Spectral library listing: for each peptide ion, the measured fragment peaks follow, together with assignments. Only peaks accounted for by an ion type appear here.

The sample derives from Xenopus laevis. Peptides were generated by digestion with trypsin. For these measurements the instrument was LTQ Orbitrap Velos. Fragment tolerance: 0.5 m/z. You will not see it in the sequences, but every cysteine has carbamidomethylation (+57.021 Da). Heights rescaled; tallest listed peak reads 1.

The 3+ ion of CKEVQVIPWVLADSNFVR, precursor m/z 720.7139
274.3|0.04 (y2)
373.0|0.06 (b6^2)
421.3|0.07 (y3)
429.3|0.10 (b7^2)
461.3|0.05 (y8^2)
510.9|0.03 (y9^2)
535.4|0.11 (y4)
536.3|0.03 (y4 M+1)
570.9|0.12 (b9^2)
620.5|0.49 (b10^2)
622.4|0.12 (y5)
652.5|1.00 (y11^2)
677.1|0.52 (b11^2)
703.5|0.14 (b12-H2O^2)
737.4|0.29 (y6)
738.5|0.10 (y6 M+1)
744.4|0.17 (b6)
770.1|0.13 (b13^2)
808.5|0.36 (y7)
809.5|0.17 (y7 M+1)
813.7|0.21 (b14^2 or y14-H2O^2)
857.5|0.52 (b7)
858.5|0.21 (b7 M+1)
870.7|0.05 (b15^2)
921.5|0.24 (y8)
922.6|0.10 (y8 M+1)
944.2|0.14 (b16^2)
993.8|0.31 (b17^2)
1020.6|0.06 (y9)
1021.8|0.03 (y9 M+1)
1140.6|0.02 (b9)
1239.6|0.04 (b10)
1240.6|0.02 (b10 M+1)
1303.6|0.13 (y11)
1304.7|0.10 (y11 M+1)
Reliability: 0.99

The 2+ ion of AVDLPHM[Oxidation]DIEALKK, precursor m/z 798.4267
275.3|0.05 (y2)
286.3|0.19 (b3)
399.3|0.06 (b4)
459.4|0.12 (y4)
550.9|0.40 (y9^2)
599.5|1.00 (y10^2)
656.0|0.93 (y11^2)
701.5|0.26 (y6)
702.6|0.11 (y6 M+1)
713.6|0.41 (y12^2)
780.6|0.33 (b7)
895.4|0.16 (b8)
896.5|0.06 (b8 M+1)
963.5|0.10 (y8)
964.5|0.05 (y8 M+1)
1008.7|0.07 (b9)
1009.6|0.05 (b9 M+1)
1137.5|0.14 (b10)
1138.5|0.10 (b10 M+1)
1197.6|0.66 (y10)
1198.5|0.40 (y10 M+1)
1208.4|0.13 (b11)
1209.5|0.07 (b11 M+1)
1321.5|0.42 (b12)
1322.6|0.20 (b12 M+1)
1449.6|0.12 (b13)
1450.7|0.04 (b13 M+1)
Reliability: 0.99